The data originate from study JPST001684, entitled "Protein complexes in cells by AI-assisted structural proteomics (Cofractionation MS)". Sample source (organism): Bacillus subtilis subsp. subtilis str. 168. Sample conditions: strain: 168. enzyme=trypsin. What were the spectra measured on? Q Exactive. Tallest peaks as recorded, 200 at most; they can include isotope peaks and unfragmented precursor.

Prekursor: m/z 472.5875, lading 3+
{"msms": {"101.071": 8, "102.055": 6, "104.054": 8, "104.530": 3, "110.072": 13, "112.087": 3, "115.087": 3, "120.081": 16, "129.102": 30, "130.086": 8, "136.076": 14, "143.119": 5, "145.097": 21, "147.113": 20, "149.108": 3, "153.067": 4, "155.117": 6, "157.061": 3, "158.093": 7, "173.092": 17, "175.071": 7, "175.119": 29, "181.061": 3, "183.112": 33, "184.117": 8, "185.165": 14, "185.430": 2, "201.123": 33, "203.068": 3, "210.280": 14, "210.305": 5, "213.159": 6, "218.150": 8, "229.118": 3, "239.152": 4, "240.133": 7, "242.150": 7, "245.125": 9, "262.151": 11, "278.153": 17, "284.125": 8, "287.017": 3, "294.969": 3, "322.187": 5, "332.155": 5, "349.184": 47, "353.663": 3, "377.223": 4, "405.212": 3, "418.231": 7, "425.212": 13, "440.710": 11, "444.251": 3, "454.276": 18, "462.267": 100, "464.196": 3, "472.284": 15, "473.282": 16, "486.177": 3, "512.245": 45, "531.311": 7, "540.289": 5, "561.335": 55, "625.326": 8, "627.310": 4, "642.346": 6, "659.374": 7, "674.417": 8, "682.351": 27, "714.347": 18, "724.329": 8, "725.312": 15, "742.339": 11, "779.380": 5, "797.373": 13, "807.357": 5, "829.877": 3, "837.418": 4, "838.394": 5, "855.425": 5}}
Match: QKGPESDIVLSSR, near certain
Modifications: none
Chemical formula: C59H102N18O22
Monoisotopic mass: 1414.7416 Da
Precursor error: -0.7 ppm
Protein: Protein-arginine kinase (mcsB, P37570)
Position in protein: 17-29
Protein's organism: Bacillus subtilis
Neutral mass: 1414.741 Da
Order not shown by the fragments: Q1-S6
Annotated peaks: 175.119 y1 +R | 262.151 y2 +S | 349.184 y3 +S | 462.267 y4 +L | 561.335 y5 +V | 674.417 y6 +I | 627.310 b6 | 742.339 b7 +D | 855.425 b8 +I | 158.093 y1-NH3 | 245.125 y2-NH3 | 332.155 y3-NH3 | 239.152 b2-H2O | 240.133 b2-NH3 | 120.081 b2-H2O++ | 724.329 b7-H2O | 725.312 b7-NH3 | 837.418 b8-H2O | 838.394 b8-NH3 | 101.071 a1 | 714.347 a7 | 284.125 int GPE | 102.055 Imm-E | 112.087 Imm-R-NH3